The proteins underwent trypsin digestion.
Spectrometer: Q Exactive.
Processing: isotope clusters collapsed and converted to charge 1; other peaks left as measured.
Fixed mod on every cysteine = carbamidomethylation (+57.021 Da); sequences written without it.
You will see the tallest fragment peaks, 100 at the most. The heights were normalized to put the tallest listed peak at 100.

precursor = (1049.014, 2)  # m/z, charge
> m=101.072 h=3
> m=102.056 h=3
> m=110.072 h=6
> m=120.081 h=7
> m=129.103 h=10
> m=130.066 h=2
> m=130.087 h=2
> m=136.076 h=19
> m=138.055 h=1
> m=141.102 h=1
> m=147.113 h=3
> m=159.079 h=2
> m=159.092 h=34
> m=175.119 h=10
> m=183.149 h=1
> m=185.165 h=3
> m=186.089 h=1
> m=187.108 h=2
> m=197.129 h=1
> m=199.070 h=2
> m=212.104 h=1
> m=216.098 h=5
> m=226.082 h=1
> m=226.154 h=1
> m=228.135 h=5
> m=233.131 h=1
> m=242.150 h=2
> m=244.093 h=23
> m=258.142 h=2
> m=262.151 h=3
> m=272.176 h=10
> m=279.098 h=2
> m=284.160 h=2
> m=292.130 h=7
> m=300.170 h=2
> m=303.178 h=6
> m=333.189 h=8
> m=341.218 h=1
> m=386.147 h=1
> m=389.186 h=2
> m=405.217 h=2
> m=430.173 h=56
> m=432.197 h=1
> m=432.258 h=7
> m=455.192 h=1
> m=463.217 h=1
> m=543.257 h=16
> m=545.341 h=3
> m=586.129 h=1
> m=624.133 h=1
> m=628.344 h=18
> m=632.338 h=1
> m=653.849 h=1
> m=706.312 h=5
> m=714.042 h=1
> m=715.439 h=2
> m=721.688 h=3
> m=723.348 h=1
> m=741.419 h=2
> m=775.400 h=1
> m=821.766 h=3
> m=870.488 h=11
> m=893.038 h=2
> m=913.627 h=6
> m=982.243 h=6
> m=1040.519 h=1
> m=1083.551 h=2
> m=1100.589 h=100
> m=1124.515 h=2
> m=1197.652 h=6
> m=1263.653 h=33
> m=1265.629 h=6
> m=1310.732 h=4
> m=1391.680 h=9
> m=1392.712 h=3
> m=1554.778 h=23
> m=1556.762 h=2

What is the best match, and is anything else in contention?
NEWIYQYPCQAVIVASR
Estimated confidence: high, 99%

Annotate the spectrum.
175.119 y1, 262.151 y2, 333.189 y3, 432.258 y4, 545.341 y5, 1100.589 y10, 1263.653 y11, 1554.778 y13, 244.093 b2, 430.173 b3, 543.257 b4, 226.082 b2-H2O, 216.098 a2, 159.079 AS internal, 272.176 WI-CO internal, 292.130 YQ internal, 300.170 WI internal, 386.147 PCQ internal, 389.186 QYP internal, 405.217 IYQ internal, 455.192 YQY internal, 101.072 Imm-Q, 102.056 Imm-E, 136.076 Imm-Y, 159.092 Imm-W

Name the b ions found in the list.
b2, b3 and b4.

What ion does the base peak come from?
At m/z 1100.589: y10, corresponding to the last 10 residues (PCQAVIVASR), charge 1+.

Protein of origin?
Dynein heavy chain, putative (Tb11.02.0760, Q386I6), residues 1758 to 1774.